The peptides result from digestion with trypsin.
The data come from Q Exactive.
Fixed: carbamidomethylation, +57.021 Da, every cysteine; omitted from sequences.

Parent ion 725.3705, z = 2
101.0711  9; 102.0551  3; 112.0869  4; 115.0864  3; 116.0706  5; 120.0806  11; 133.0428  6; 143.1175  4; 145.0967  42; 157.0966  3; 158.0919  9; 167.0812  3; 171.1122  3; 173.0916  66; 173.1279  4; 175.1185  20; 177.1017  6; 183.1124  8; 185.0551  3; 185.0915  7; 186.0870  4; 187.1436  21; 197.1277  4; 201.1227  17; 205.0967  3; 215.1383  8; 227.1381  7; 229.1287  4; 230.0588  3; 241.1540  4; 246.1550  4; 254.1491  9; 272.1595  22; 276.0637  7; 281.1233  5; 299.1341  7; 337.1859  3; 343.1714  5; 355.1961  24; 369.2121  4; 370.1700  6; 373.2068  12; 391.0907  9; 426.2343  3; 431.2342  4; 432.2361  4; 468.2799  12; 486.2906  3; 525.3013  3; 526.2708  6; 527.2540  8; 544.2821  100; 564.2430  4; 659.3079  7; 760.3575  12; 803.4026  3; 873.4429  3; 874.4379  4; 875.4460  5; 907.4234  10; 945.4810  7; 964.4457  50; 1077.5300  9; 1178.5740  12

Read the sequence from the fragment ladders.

With m/z 725.3705 and charge 2+, the precursor has a neutral mass of 1448.726 Da.

y ladder as read from the C-terminus, with water plus a proton (19.018) as the base:
y1 175.1185: +156.1007 = R
y2 246.1550: +71.0365 = A
y(n) 544.2821: +298.1271 = residues left unassigned
y(n) 659.3079: +115.0258 = D
y(n) 760.3575: +101.0496 = T
y(n) 907.4234: +147.0659 = F
y(n) 964.4457: +57.0223 = G
y(n) 1077.5300: +113.0843 = L/I
y(n) 1178.5740: +101.0440 = T
Whole peptide (MH+) minus the last y ion: 271.16 = residues left unassigned

b ladder, read from the N-terminal end, beginning with a proton (1.007):
b2 173.0916: +172.0843 = a gap (could be A + T, in either order)
b3 272.1595: +99.0679 = V
b4 373.2068: +101.0473 = T
b5 486.2906: +113.0838 = L/I

That gives <172.0843>VTLGFTD<298.1271>AR; these steps do not settle the rest. Each L may be isoleucine.

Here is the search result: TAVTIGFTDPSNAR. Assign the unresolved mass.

172.0843 = TA (calculated 172.085)
298.1271 = PSN (calculated 298.128)
Total: 1448.726 Da calculated, 1448.726 Da from the precursor.

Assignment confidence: 99%
Assigned peaks: 112.0869 (imm(R-NH3)), 120.0806 (imm(F)), 143.1175 (internal-AV-CO), 145.0967 (a2), 157.0966 (internal-PS-CO), 158.0919 (y1-NH3), 167.0812 (internal-PS-H2O), 171.1122 (internal-AV), 173.0916 (b2), 173.1279 (internal-VT-CO), 175.1185 (y1), 177.1017 (internal-GF-CO), 183.1124 (internal-VT-H2O), 185.0915 (internal-PS), 186.0870 (internal-NA), 187.1436 (internal-TI-CO), 197.1277 (internal-TI-H2O), 201.1227 (internal-VT), 205.0967 (internal-GF), 215.1383 (internal-TI), 229.1287 (y2-NH3), 246.1550 (y2), 254.1491 (b3-H2O), 272.1595 (b3), 281.1233 (internal-PSN-H2O), 299.1341 (internal-PSN), 343.1714 (y3-NH3), 355.1961 (b4-H2O), 370.1700 (internal-PSNA), 373.2068 (b4), 468.2799 (b5-H2O), 486.2906 (b5), 525.3013 (b6-H2O), 526.2708 (y5-H2O), 527.2540 (y5-NH3), 544.2821 (y5), 659.3079 (y6), 760.3575 (y7), 907.4234 (y8), 964.4457 (y9), 1077.5300 (y10), 1178.5740 (y11)